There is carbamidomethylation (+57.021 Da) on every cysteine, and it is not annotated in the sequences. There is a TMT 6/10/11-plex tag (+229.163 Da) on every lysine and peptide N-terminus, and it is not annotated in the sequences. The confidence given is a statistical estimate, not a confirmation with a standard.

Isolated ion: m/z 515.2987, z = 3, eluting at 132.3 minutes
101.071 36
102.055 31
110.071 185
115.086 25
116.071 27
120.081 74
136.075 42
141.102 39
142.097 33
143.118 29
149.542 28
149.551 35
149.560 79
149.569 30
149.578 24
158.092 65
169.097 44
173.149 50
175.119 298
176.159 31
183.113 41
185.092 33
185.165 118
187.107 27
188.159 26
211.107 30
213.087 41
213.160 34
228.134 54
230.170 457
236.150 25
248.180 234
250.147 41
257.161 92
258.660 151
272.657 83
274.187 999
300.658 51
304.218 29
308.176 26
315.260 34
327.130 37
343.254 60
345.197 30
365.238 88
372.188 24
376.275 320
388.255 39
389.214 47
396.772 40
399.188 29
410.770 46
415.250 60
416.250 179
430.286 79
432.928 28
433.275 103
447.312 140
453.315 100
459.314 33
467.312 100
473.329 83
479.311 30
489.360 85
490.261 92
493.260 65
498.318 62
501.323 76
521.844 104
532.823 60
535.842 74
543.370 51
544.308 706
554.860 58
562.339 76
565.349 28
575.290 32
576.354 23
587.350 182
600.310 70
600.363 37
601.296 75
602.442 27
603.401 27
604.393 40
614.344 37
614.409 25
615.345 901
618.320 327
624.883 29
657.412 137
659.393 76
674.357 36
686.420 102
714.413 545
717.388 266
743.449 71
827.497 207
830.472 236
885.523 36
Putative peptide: WQAVLVQTDVR
P(correct): 99%
Modified residues: only the fixed ones | Chemical formula: C67[13C]4H115N18[15N]O19 | Backbone bonds with an ion: 10 of 10 | Order not shown by the fragments: none
Peak identities:
101.07 imm Q
158.09 y1-17
175.12 y1
185.17 int VL-28
213.16 int VL
228.13 int VQ
230.17 intact tag
257.16 y2-17
274.19 y2
300.66 y5-18(2+)
372.19 y3-17
388.26 a1
389.21 y3
416.25 b1
490.26 y4
544.31 b2
587.35 a3
600.31 y5-18
601.30 y5-17
615.35 b3
618.32 y5
686.42 a4
714.41 b4
717.39 y6
827.50 b5
830.47 y7
Looks chimeric with: LSLNIDPDAK, charge 3, m/z 515.31; its peaks: y1 376.28, b2 430.29, y2 447.31, b3 543.37, y3 562.34, b4 657.41, y4 659.39, b6 885.52

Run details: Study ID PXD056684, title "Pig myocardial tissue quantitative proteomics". Sample source (organism): Sus scrofa domesticus. Experimental condition: strain: Large White; material: myocardial tissue. Proteins were digested with trypsin. Spectra from Orbitrap Fusion, fragmentation method HCD.